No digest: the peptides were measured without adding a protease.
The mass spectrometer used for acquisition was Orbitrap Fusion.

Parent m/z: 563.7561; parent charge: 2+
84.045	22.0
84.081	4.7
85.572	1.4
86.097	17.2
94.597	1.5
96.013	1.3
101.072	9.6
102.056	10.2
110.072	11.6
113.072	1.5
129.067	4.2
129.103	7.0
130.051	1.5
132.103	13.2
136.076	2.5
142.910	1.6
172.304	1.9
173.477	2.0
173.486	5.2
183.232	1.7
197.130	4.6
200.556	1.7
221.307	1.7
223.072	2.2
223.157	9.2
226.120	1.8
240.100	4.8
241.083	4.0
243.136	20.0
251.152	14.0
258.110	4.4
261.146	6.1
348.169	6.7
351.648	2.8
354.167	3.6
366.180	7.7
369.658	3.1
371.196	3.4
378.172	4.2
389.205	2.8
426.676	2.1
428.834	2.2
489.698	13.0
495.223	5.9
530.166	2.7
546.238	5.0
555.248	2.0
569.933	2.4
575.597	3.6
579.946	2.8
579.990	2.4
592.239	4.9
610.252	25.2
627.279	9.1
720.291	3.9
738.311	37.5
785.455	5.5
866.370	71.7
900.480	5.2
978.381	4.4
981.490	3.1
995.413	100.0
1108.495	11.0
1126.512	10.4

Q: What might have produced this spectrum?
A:
  HLDEDQQEL | confident, 99%

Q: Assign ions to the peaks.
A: imm(E-H2O) = 84.045, imm(L/I) = 86.097, imm(Q) = 101.072, imm(E) = 102.056, imm(H) = 110.072, y1 = 132.103, a2 = 223.157, int. QE-H2O = 240.100, y2-H2O = 243.136, b2 = 251.152, int. QE = 258.110, y2 = 261.146, b3-H2O = 348.169, b3 = 366.180, b6²⁺ = 369.658, y3-H2O = 371.196, y3 = 389.205, b8-NH3²⁺ = 489.698, b4 = 495.223, parent-NH3²⁺ = 555.248, b5-H2O = 592.239, b5 = 610.252, b6 = 738.311, b7 = 866.370, b8-NH3 = 978.381, b8 = 995.413, parent = 1126.512

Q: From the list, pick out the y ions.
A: y1, y2 and y3.

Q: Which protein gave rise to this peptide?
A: Nesprin-1 (SYNE1, Q8NF91), residues 6693 to 6701.

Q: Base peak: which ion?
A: m/z 995.413 is b8: the first 8 residues (HLDEDQQE), charge 1+.

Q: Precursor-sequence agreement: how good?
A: Expected m/z 563.7542; deviation +3.4 ppm.